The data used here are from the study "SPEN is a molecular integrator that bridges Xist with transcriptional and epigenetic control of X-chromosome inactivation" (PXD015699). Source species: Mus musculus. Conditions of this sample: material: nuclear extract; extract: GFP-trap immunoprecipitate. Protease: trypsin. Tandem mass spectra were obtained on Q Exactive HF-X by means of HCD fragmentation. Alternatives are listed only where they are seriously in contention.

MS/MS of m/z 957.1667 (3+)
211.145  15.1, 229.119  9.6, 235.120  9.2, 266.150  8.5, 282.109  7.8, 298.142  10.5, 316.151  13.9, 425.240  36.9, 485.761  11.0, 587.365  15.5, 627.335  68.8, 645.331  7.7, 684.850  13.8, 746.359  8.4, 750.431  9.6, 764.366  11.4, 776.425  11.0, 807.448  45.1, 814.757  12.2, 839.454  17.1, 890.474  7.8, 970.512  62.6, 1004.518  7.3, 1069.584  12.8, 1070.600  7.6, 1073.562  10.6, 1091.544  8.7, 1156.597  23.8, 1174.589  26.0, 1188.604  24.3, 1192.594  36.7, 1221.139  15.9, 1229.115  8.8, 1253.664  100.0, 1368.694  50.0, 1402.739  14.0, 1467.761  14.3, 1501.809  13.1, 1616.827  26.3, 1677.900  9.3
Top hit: IDSIPHLNNSTPLVDPSVYGYGVQKR
Reliability: 0.99
Elemental formula: C128H201N35O40 | Calculated monoisotopic mass: 2868.4770 Da | Precursor error: +0.4 ppm | Bonds covered: 18 of 25 | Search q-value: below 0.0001 | Source protein: Far upstream element (FUSE) binding protein 3 (Fubp3, Q3TIX6) | Residues: 33-58 | Measured neutral mass: 2868.478 Da | Order not shown by the fragments: I1-D2, P5-L7, G22-R26
Ion assignments: y11 1253.664; y11(2+) 627.335; y8 970.512; y12 1368.694; y7 807.448; internal-PLVD 425.240; b11 1192.594; b15 1616.827; b11-H2O 1174.589; y10 1156.597; y15(2+) 839.454; y22(2+) 1221.139; y5 587.365; internal-IP 211.145; y13 1467.761; b13 1402.739; b3 316.151; y12(2+) 684.850; b14 1501.809; y9 1069.584; b7 776.425; y8(2+) 485.761; b3-H2O 298.142; y6 750.431; b2 229.119; y15 1677.900; internal-PH 235.120; b10 1091.544; b8 890.474; b12(2+) 645.331; b9 1004.518